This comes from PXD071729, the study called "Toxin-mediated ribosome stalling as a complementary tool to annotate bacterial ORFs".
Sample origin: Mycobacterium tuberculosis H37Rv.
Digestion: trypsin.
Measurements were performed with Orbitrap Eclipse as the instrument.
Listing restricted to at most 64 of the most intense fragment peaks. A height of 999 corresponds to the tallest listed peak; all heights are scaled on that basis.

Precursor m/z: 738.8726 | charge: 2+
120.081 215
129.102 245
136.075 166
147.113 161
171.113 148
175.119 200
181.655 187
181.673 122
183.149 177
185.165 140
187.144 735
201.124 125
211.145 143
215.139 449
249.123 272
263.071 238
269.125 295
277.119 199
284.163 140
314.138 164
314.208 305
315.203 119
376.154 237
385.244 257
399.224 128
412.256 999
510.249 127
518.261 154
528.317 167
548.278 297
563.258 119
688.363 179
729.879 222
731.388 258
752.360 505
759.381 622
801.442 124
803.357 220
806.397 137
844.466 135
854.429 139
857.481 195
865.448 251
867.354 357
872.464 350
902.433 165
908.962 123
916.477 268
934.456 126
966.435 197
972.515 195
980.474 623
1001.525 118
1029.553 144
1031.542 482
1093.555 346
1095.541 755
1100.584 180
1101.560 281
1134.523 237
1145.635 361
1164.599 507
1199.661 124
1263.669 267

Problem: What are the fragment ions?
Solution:
  147.113 y1 +K
  315.203 y3 +PA
  412.256 y4 +P
  857.481 y8
  972.515 y9 +D
  1101.560 y10 +E
  277.119 b2 +EF
  129.102 y1-H2O
  201.124 y2-NH3
  249.123 a2
  120.081 imm F

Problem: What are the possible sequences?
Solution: EFVEDGFQLPPAK
ID confidence: secure
Probably co-isolated: TIVALDLGSM(+15.99)VAGSK (2+, m/z 739.40): b2 215.139, b3 314.208, b4 385.244, y8 752.360, y9 865.448, y10 980.474, y11 1093.555, y12 1164.599, y13 1263.669